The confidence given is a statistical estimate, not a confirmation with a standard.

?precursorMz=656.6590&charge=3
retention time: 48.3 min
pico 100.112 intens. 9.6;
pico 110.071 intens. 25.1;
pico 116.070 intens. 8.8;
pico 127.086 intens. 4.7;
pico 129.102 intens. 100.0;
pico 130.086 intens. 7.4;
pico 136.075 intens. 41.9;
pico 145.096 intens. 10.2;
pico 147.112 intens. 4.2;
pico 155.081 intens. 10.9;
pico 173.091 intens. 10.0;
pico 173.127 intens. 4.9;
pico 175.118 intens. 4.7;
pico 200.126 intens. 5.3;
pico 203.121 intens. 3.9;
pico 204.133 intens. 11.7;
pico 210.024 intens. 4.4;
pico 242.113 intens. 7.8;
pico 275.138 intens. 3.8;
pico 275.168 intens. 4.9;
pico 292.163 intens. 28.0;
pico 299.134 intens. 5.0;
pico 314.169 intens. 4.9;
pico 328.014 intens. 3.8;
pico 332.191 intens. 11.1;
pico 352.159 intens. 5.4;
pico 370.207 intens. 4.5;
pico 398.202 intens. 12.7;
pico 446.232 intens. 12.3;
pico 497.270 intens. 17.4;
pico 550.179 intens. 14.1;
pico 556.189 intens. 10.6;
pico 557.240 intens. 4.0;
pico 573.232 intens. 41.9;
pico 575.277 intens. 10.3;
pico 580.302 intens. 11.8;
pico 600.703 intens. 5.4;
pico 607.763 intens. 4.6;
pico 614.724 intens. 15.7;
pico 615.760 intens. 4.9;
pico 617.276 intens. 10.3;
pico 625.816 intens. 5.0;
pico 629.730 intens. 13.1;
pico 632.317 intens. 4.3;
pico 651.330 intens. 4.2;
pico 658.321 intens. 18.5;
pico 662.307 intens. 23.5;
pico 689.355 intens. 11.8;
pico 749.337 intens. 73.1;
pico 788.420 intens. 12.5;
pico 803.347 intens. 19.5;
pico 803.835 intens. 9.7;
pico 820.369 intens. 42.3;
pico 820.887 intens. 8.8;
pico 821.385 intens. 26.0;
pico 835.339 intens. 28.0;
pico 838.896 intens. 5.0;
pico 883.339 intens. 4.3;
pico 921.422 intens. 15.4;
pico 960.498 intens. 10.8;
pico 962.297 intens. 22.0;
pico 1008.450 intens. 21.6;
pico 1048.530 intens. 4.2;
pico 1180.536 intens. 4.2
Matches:
- YKPGSGVVTASTASSENGAGK - secure
Modified residues: none | Elemental formula: C82H134N24O32 | Calculated monoisotopic mass: 1966.9596 Da | Mass error: -2.2 ppm
Peak identities: 147.112 [y1 +K], 204.133 [y2 +G], 275.168 [y3 +A], 332.191 [y4 +G], 575.277 [y6 +EN], 662.307 [y7 +S], 749.337 [y8 +S], 820.369 [y9 +A], 921.422 [y10 +T], 1008.450 [y11 +S], 1180.536 [y13 +TA], 838.896 [y19++], 292.163 [b2 +YK], 446.232 [b4 +PG], 689.355 [b7 +SGV], 788.420 [b8 +V], 960.498 [b10 +TA], 129.102 [y1-H2O], 130.086 [y1-NH3], 803.347 [y9-NH3], 275.138 [b2-NH3], 127.086 [internal-PG-CO], 145.096 [internal-TA-CO], 155.081 [internal-PG], 173.091 [internal-TA], 242.113 [internal-PGS], 299.134 [internal-PGSG], 370.207 [internal-KPGS], 398.202 [internal-PGSGV], 497.270 [internal-PGSGVV], 136.075 [Y immonium]

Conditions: Sample source (organism): Homo sapiens. Recorded for this sample: material: cultured cells; method: SILAC triplex (light, medium, heavy), Q Exactive HCD DDA; mixed cell types: embryonic stem cells, embryonic stem cell-derived MSC, bone marrow-derived MSC; extract: chromatin-bound protein fraction; fraction: 11. Fragmentation by HCD.